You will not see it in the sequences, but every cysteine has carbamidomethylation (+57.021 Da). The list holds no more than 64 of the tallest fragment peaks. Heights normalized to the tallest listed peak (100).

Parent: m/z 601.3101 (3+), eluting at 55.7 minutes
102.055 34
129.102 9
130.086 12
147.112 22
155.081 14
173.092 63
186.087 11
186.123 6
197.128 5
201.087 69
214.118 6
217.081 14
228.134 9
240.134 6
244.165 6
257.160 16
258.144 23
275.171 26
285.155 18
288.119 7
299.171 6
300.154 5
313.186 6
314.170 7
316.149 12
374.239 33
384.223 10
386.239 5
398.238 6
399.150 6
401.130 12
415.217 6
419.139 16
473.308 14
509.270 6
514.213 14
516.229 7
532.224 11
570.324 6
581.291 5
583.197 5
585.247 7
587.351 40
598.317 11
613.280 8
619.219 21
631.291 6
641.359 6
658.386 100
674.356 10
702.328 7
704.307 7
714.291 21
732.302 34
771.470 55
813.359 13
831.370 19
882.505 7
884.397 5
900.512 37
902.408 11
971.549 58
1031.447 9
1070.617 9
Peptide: AESESDLVAEIANVVQK
Conf.: high, 99%
Alternative assignments: none
Precursor error: -1.1 ppm
Intensity explained: 87%
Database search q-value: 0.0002
Taxon: Homo sapiens
Precursor neutral mass: 1800.908 Da
Residues the ladder does not order: A1-E2, E4-D6
Peak assignments: {"y1": 147.112, "y2": 275.171, "y3": 374.239, "y4": 473.308, "y5": 587.351, "y6": 658.386, "y7": 771.470, "y7++": 386.239, "y8": 900.512, "y9": 971.549, "y10": 1070.617, "b2": 201.087, "b3": 288.119, "b6": 619.219, "b7": 732.302, "b8": 831.370, "b9": 902.408, "b10": 1031.447, "y1-H2O": 129.102, "y1-NH3": 130.086, "y2-H2O": 257.160, "y2-NH3": 258.144, "y5-NH3": 570.324, "y6-NH3": 641.359, "y8-H2O": 882.505, "b4-H2O": 399.150, "b7-H2O": 714.291, "b8-H2O": 813.359, "b9-H2O": 884.397, "a2": 173.092, "a7": 704.307, "AN internal": 186.087, "NV-CO internal": 186.123, "NV internal": 214.118, "ES internal": 217.081, "VQ internal": 228.134, "ANV internal": 285.155, "IAN internal": 299.171, "VAE internal": 300.154, "NVV internal": 313.186, "AEI internal": 314.170, "SDL internal": 316.149, "ANVV internal": 384.223, "IANV internal": 398.238, "SDLV internal": 415.217, "SESD internal": 419.139, "immonium E": 102.055}

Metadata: Taxon: Homo sapiens. The sample: material: right atrium biopsy; clinical group: mitral valve regurgitation; fraction: 12. Digestion protease: trypsin. Fragment spectra were generated by HCD and measured on Q Exactive.